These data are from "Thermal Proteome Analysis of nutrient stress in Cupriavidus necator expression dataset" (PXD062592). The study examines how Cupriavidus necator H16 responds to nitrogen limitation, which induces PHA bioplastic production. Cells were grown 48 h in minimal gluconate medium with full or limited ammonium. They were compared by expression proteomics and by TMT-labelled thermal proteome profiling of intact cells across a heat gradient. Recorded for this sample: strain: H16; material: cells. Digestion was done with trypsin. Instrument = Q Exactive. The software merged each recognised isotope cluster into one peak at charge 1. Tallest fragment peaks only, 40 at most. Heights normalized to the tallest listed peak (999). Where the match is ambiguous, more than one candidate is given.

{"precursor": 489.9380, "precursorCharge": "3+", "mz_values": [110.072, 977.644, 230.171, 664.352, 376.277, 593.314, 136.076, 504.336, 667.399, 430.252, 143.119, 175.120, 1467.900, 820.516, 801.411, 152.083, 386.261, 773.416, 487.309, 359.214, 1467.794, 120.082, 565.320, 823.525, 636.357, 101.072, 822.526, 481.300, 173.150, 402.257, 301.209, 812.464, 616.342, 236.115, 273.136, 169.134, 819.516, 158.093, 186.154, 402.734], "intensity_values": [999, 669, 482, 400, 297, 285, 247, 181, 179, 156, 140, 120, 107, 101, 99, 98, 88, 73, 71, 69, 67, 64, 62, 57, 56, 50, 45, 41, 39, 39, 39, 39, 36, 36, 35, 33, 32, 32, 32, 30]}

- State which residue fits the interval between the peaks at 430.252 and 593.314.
  Spacing 163.062 -> tyrosine (Y), residue mass 163.063.

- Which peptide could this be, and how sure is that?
  1. (+229.16)-EAYAHYQK(+229.16) (99%)

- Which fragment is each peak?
  376.277 -> y1 +K(+229.16), 504.336 -> y2 +Q, 667.399 -> y3 +Y, 402.734 -> y4^2+ +H, 359.214 -> b1 +(+229.16)-E, 430.252 -> b2 +A, 593.314 -> b3 +Y, 664.352 -> b4 +A, 801.411 -> b5 +H, 487.309 -> y2-NH3, 402.257 -> a2, 565.320 -> a3, 636.357 -> a4, 773.416 -> a5, 101.072 -> Imm-Q, 110.072 -> Imm-H, 136.076 -> Imm-Y, 230.171 -> intact tag